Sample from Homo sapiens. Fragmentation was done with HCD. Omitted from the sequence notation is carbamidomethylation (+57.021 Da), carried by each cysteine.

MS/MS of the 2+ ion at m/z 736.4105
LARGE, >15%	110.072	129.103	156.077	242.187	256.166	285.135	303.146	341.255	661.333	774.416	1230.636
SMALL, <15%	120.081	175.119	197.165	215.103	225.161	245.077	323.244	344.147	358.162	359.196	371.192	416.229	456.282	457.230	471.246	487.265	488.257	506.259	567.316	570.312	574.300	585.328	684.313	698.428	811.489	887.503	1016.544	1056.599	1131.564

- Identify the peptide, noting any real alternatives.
  LKVDELISSAIFH
ID confidence: 99%

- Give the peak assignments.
  156.077 is y1 | 303.146 is y2 | 110.072 is imm H | 242.187 is b2 | 661.333 is y6 | 285.135 is y2-H2O | 774.416 is y7 | 1230.636 is y11 | 341.255 is b3 | 1131.564 is y10 | 358.162 is int DEL | 416.229 is y3 | 574.300 is y5 | 887.503 is y8 | 344.147 is int VDE | 1056.599 is b10 | 471.246 is int DELI | 585.328 is b5 | 359.196 is int ISSA | 457.230 is int VDEL | 245.077 is int DE | 323.244 is b3-H2O | 456.282 is b4 | 120.081 is imm F | 487.265 is y4 | 1016.544 is y9 | 225.161 is b2-NH3 | 215.103 is int VD | 567.316 is b5-H2O | 811.489 is b7

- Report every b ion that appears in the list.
  b2, b3, b4, b5, b7 and b10.